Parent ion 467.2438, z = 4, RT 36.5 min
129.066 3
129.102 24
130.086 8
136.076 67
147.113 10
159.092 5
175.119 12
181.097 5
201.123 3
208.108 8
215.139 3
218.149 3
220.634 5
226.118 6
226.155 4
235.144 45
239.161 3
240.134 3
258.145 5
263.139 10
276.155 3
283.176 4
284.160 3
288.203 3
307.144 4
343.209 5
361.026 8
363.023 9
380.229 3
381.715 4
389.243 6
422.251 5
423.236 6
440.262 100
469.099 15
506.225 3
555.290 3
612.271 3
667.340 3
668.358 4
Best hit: GPPGPPGPPGEQGLPGLEGR [0.45]; alternatively QRNTNTDSIKTPFSQK with an M+1 precursor [0.05]; alternatively anything else [0.50]
The evidence is split between these peptides.
Observed mass: 1864.946 Da
Matched peaks for the first candidate: 175.119 y(1), 181.097 y(3)++

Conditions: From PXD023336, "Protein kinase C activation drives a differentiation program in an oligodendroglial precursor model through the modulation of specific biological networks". Sampled organism(s): Homo sapiens. Recorded for this sample: strain: MO3.13 oligodendroglial cell line; material: cells; treatment: untreated control; medium: DMEM high glucose with 10% FBS. Proteolysis was carried out with trypsin. Instrument = Q Exactive; fragmentation = HCD.